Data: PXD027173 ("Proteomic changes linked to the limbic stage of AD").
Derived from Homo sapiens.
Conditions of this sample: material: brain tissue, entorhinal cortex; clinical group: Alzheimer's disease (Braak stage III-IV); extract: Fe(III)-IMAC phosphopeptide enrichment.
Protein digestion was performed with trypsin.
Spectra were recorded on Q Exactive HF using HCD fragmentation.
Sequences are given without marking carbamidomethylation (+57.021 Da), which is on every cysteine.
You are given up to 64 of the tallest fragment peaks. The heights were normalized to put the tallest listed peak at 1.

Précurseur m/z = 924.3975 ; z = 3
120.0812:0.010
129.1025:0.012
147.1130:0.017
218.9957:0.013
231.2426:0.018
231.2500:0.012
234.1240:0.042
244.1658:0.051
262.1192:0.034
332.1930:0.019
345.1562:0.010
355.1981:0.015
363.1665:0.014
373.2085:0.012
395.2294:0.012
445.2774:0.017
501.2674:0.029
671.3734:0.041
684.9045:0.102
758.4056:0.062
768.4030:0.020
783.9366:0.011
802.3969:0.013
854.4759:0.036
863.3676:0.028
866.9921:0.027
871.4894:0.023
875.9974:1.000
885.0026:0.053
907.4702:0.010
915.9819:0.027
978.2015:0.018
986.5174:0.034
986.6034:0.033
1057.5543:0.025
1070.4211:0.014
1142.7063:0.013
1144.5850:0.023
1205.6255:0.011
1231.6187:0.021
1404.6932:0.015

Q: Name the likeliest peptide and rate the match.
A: NFTFNDDFS(ph)PSSTSSADLSGLGAEPK
Assignment confidence: 0.95
Other candidates: none

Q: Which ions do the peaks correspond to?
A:
120.08 → immonium F
129.10 → y1-H2O+
147.11 → y1+
234.12 → a2+
244.17 → y2+
262.12 → b2+
345.16 → b3-H2O+
355.20 → y3-H2O+
363.17 → b3+
373.21 → y3+
501.27 → y5+
671.37 → y7+
758.41 → y8+
802.40 → y17++
871.49 → y9+
986.52 → y10+
1057.55 → y11+
1070.42 → b9-H3PO4+
1144.59 → y12+
1231.62 → y13+

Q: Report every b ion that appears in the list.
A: b2 and b3.

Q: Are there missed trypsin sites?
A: None were missed.

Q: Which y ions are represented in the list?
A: y1, y2, y3, y5, y7, y8, y9, y10, y11, y12, y13 and y17.

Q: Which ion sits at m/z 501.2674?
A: The peak at m/z 501.2674 is y5+: the last 5 residues (GAEPK), charge 1+.